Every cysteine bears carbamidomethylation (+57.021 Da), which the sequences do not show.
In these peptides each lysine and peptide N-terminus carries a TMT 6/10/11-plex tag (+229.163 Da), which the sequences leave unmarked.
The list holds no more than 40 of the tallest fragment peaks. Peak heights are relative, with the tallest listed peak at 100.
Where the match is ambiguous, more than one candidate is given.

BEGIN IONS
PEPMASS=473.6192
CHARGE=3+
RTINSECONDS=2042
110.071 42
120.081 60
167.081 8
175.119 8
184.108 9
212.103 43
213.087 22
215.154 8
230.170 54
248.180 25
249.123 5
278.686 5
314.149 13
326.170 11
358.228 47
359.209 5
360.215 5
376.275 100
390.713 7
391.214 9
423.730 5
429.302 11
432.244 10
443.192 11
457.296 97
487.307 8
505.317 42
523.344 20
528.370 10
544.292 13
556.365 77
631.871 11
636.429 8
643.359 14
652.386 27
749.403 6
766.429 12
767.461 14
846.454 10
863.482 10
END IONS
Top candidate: QVVPNFEK, near certain
Molecular formula: C60[13C]8H109N13[15N]2O17
Calculated monoisotopic mass: 1417.8335 Da
Explained intensity: 72%
Bonds covered: 7 of 7
From protein: inorganic diphosphatase (DQK91_20870, A0A6M4XCM7)
Precursor neutral mass: 1417.836 Da
Order taken from the database: none
Annotation: 376.275 (y1), 505.317 (y2), 652.386 (y3), 766.429 (y4), 863.482 (y5), 432.244 (y5²⁺), 358.228 (b1), 457.296 (b2), 556.365 (b3), 767.461 (b5), 487.307 (y2-H2O), 749.403 (y4-NH3), 846.454 (y5-NH3), 423.730 (y5-NH3²⁺), 429.302 (a2), 528.370 (a3), 184.108 (PN-CO internal), 212.103 (PN internal), 120.081 (immonium F), 230.170 (tag ion)

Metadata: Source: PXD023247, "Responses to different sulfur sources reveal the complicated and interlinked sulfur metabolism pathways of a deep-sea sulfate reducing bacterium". The biological source of the sample is Oceanidesulfovibrio marinus. Peptides were generated by digestion with trypsin. Fragmentation by HCD; spectra measured on Q Exactive Plus.